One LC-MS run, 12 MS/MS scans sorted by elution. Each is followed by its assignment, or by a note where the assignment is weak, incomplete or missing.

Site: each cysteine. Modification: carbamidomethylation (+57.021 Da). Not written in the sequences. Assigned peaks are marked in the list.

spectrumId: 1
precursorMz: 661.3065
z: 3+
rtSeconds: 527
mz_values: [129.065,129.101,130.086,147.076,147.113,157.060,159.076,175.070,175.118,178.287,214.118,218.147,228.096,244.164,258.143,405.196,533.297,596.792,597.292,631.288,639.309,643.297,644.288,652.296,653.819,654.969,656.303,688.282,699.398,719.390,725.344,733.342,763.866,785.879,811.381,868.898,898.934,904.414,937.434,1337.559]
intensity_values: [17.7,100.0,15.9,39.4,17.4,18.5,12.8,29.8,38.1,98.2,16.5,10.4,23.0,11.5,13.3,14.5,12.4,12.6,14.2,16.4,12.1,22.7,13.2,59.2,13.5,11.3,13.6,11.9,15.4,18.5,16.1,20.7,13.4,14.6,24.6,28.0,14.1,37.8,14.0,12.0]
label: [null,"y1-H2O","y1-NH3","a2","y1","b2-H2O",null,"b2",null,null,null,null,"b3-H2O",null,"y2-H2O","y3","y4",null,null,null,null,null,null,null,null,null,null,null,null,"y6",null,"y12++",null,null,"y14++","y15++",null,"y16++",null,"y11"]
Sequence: SSAN(+0.98)GVKMENDESVKEEK - 90%
Elemental formula: C79H132N22O35S
Error: +1.5 ppm
Cleavages seen: 9 of 17
Taxon: Mus musculus

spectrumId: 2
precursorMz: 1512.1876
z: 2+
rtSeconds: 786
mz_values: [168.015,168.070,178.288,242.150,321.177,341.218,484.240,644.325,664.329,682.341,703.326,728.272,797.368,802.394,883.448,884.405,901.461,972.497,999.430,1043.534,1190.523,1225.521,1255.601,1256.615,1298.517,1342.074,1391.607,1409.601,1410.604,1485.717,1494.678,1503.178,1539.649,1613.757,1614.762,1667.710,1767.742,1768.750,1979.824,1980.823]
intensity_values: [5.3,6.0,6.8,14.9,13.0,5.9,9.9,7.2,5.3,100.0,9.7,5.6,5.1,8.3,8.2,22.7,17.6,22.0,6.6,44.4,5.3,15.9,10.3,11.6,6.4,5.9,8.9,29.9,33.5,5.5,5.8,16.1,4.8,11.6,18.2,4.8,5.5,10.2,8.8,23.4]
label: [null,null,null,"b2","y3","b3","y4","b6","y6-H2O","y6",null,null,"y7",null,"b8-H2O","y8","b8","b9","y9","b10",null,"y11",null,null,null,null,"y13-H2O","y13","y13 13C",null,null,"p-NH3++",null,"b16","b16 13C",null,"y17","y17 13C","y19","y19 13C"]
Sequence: IQVSSEKEAAPDTGAEPSPEDSDPTYSSK via the M+1 peak - 99%
Elemental formula: C126H196N32O54
Cleavages seen: 15 of 28
Taxon: Mus musculus

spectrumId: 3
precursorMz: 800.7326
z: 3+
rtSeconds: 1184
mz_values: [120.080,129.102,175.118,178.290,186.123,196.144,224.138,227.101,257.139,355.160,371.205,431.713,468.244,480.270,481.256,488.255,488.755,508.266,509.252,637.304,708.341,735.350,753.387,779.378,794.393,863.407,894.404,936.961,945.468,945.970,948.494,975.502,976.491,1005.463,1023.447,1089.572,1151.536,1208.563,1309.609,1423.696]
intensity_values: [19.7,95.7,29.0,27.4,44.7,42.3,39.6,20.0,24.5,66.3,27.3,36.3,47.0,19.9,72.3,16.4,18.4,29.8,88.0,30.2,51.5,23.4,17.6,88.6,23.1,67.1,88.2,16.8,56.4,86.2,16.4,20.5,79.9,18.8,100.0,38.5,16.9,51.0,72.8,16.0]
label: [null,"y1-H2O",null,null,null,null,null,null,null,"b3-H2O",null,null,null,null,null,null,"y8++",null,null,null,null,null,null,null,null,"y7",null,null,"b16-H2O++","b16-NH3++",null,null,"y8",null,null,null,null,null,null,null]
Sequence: KEDM(+15.99)LQQ(+0.98)RQLHLEGALCWK - 10%; alternatively KEDM(+15.99)LQQRQ(+0.98)LHLEGALCWK - 10%; alternatively KEDM(+15.99)LQ(+0.98)QRQLHLEGALCWK - 10%; alternatively anything else - 70%

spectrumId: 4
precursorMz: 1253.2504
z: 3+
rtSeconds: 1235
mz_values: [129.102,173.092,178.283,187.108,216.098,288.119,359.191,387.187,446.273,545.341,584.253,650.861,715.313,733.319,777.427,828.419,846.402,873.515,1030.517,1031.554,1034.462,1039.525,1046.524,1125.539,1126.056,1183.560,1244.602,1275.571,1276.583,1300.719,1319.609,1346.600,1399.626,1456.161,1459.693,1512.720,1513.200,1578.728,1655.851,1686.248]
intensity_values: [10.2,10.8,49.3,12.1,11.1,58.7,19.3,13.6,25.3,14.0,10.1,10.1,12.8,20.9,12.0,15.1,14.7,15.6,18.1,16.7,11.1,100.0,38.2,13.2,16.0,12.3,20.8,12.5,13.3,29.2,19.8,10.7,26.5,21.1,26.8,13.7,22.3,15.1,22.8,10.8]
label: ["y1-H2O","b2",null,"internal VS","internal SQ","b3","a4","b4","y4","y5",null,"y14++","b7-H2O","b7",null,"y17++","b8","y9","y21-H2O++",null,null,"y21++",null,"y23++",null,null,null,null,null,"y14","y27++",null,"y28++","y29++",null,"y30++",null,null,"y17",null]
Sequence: TADVSQMLLCSADDGDPHTSPEEPATSAGATVVGNKK via the M+1 peak - 90%
Elemental formula: C154H250N44O61S2
Cleavages seen: 14 of 36
Taxon: Mus musculus

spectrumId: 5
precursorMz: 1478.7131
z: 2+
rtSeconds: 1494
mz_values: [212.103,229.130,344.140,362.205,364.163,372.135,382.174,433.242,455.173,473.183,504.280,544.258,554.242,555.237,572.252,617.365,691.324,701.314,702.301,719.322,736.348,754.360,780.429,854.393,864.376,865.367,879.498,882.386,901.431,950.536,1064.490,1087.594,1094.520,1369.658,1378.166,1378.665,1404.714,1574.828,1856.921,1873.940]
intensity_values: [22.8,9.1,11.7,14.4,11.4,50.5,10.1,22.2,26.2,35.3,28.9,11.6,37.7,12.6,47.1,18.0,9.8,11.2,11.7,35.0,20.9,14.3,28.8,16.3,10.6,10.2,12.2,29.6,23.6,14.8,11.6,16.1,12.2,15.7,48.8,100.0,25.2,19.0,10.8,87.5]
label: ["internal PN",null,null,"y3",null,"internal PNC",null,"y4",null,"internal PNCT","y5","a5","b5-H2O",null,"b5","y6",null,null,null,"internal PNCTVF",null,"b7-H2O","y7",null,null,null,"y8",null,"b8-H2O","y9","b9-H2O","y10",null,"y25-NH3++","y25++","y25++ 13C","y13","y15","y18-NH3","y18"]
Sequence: SIPNCTVFYPSDAVSTEHAVYLAANTK via the M+1 peak - 99%
Elemental formula: C131H199N33O43S
Cleavages seen: 13 of 26
Taxon: Mus musculus

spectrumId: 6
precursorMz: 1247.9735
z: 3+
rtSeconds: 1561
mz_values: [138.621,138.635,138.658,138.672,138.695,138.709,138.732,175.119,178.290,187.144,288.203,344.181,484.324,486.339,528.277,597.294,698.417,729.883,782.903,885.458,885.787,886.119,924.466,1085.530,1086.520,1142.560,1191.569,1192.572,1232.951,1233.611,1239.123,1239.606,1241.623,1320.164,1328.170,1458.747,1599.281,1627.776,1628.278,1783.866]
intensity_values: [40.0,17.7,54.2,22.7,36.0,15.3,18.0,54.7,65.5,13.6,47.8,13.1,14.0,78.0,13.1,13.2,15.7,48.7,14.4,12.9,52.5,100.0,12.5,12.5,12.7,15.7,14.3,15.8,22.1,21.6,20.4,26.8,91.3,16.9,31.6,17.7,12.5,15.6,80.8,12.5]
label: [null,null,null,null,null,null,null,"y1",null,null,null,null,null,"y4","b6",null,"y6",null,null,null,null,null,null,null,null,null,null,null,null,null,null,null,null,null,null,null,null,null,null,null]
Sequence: ATGGQIITVEDHYREGGIGEAVCAAISREPDIVVR via the M+3 peak - 60%; alternatively anything else - 40%

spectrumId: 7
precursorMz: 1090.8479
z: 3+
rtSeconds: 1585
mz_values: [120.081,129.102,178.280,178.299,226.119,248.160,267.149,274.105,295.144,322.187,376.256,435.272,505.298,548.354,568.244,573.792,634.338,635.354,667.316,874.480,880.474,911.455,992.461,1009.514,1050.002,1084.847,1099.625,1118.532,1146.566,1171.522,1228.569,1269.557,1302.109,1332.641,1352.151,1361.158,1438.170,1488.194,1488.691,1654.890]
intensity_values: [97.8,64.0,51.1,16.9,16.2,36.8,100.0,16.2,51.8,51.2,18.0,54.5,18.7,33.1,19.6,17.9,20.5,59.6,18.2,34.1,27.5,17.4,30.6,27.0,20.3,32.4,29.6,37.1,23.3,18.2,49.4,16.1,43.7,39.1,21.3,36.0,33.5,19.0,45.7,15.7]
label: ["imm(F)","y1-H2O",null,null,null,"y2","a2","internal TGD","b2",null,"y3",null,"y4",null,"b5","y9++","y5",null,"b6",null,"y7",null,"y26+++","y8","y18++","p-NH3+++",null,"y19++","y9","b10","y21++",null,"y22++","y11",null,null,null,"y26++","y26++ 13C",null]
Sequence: FFTGDVFGYHGYTFANLGEHEFVEEKTK via the M+1 peak - 99%
Elemental formula: C154H209N35O45
Cleavages seen: 14 of 27
Taxon: Mus musculus

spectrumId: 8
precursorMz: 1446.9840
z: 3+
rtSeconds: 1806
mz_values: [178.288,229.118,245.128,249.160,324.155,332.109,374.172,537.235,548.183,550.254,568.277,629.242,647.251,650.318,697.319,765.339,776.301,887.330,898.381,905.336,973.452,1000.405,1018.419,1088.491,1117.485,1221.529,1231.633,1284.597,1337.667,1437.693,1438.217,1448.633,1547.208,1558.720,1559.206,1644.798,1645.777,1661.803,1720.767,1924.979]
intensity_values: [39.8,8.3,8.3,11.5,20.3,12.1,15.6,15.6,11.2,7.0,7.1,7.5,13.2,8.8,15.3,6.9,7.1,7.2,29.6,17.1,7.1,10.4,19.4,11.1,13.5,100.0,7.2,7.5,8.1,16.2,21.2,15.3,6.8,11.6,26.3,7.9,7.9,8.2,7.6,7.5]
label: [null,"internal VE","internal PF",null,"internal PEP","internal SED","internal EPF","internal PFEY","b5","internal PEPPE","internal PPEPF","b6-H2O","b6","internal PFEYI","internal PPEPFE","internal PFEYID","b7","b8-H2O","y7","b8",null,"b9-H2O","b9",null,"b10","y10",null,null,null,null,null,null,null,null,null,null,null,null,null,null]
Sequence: DTSEDVEELVEPVAAHGPKIEEEEQEPEPPEPFEYIDD via the M+2 peak - 35%; alternatively DTSEDVEELVEPVAAHGPKIEEEEQ(+0.98)EPEPPEPFEYIDD via the M+1 peak - 25%; alternatively anything else - 40%

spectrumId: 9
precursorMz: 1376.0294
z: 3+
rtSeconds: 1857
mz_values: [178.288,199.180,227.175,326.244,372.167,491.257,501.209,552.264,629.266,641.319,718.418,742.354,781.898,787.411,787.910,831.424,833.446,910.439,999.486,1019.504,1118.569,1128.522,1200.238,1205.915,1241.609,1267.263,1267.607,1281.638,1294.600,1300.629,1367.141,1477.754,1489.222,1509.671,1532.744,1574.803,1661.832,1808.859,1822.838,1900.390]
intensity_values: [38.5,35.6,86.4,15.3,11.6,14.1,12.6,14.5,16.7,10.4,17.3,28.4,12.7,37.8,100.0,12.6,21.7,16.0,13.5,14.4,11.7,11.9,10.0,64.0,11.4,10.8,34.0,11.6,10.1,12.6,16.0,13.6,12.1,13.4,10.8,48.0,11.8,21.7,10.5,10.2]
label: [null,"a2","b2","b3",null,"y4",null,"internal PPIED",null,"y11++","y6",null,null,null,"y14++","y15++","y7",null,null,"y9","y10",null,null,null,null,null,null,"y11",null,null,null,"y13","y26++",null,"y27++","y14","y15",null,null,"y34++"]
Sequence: ILVPSPPIEDSPQINIMNICMTSPPVYVADDKVSTQR via the M+1 peak - 90%
Elemental formula: C180H294N46O58S3
Cleavages seen: 13 of 36
Taxon: Mus musculus

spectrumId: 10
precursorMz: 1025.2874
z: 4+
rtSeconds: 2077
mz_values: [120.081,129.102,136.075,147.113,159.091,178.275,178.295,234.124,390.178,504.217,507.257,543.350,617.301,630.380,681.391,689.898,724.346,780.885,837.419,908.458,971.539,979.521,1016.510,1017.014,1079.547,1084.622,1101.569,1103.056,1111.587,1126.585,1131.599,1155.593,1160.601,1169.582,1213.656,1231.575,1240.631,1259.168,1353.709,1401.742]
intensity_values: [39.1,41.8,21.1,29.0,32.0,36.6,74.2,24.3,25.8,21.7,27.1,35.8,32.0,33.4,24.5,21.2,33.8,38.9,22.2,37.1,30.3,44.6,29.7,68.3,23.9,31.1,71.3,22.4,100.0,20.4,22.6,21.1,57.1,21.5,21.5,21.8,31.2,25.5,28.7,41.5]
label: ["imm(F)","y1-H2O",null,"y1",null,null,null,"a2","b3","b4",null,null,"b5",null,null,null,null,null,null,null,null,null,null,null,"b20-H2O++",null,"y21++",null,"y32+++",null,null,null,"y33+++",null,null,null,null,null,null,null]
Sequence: NFQNIFPPSATLHLSNIPPSVAEEDLRTLFANTGGTVK via the M+2 peak - 60%; alternatively anything else - 40%

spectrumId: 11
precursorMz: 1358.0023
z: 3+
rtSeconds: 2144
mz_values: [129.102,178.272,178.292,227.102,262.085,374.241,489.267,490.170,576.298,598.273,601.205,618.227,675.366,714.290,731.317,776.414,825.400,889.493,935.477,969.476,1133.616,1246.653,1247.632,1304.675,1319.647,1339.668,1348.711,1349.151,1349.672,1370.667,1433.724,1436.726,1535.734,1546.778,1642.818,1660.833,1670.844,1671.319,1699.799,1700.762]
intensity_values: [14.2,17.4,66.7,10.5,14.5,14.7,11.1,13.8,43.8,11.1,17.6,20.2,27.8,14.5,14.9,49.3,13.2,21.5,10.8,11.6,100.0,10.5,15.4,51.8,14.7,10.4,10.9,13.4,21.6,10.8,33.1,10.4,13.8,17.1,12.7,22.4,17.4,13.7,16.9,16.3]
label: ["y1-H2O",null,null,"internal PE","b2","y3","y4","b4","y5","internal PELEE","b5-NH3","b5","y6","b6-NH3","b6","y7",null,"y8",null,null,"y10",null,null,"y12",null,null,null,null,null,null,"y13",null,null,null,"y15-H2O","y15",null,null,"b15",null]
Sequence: CTNNQLGDVTALHQFPELEELNLEGNPFLTVSDNLK via the M+2 peak - 85%; alternatively anything else - 15%
Elemental formula: C177H277N47O61S
Cleavages seen: 15 of 35
Taxon: Mus musculus

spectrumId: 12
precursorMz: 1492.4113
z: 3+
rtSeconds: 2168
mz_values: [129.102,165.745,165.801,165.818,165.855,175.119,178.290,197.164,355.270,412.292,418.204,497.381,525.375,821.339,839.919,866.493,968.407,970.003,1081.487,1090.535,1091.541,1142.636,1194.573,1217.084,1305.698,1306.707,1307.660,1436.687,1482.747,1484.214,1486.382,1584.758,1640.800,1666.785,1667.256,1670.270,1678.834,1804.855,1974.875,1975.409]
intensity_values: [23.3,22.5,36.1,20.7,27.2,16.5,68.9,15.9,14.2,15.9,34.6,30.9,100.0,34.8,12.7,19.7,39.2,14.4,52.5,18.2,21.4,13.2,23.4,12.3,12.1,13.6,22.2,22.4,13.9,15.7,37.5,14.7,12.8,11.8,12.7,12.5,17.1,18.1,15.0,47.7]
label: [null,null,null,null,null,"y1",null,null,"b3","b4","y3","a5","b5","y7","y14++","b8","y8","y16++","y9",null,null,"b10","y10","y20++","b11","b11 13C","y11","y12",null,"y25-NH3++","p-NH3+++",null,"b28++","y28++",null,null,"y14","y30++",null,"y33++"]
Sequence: KLLGLPEDYLYGQSTSYLTYN(+0.98)DFINKELILFSNSDNER via the M+1 peak - 85%; alternatively anything else - 15%
Elemental formula: C203H305N47O67
Cleavages seen: 17 of 37
Taxon: Mus musculus

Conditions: The sample was obtained from Mus musculus. Sample details: material: chromatoid body from testis; genotype: Smg6 germ-cell conditional knockout (Ngn3-Cre); extract: DDX4 immunoprecipitation (chromatoid body isolation). The peptides result from digestion with trypsin. Instrument = LTQ Orbitrap Elite; fragmentation = HCD.